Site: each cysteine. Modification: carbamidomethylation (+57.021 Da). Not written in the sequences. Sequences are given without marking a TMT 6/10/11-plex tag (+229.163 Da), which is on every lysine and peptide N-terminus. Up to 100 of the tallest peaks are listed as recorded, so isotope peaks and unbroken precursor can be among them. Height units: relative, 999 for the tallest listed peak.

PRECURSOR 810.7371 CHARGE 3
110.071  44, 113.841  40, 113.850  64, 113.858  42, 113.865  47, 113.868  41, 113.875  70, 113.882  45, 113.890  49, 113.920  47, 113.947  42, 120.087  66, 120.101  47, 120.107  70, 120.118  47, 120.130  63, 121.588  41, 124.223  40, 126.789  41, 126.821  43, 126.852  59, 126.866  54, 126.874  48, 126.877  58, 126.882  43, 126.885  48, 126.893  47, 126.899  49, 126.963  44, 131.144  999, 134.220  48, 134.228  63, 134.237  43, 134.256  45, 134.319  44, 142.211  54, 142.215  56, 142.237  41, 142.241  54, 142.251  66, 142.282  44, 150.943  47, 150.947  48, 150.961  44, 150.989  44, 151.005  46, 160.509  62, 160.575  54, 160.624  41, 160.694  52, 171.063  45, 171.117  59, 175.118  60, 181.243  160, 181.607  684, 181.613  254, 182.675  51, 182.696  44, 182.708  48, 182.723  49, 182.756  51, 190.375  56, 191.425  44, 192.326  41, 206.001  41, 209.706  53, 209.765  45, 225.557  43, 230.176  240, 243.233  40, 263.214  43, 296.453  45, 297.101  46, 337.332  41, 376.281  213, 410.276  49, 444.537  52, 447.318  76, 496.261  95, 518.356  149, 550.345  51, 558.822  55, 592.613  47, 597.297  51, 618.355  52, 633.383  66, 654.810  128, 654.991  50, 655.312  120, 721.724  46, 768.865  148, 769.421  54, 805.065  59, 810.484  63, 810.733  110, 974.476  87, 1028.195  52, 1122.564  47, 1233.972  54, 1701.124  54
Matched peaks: 376.28 y1 +K, 447.32 y2 +A, 518.36 y3 +A, 633.38 y4 +D, 496.26 b6^2, 1122.56 b7 +M, 597.30 b8^2 +A, 654.81 b9^2 +D, 768.87 b11^2 +LD, 974.48 b6-NH3, 805.07 p-NH3^3, 131.14 reporter, 655.31 b9^2+i
Best match: YRPETDMADLDNFDAAK 0.90
Modifications: only the fixed ones | Chemical formula: C100[13C]8H166N24[15N]2O35S | Calculated mass: 2429.1939 Da | Mass error: -1.8 ppm | Intensity explained: 29% | Cleavages seen: 9 of 16 | Protein: Lysine--tRNA ligase, heat inducible (lysU, P0A8N6) | Species: Escherichia coli | Precursor neutral mass: 2429.189 Da | Residues whose order the peaks leave open: Y1-D6, L10-D11, N12-F13

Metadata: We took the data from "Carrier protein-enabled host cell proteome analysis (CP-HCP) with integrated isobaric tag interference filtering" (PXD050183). Material from Escherichia coli was analysed. Experimental condition: strain: DH5-alpha; material: cell lysate digest; medium: LB broth. The peptides come from proteins digested with trypsin. Fragmentation was carried out by HCD, with Orbitrap Fusion as the instrument.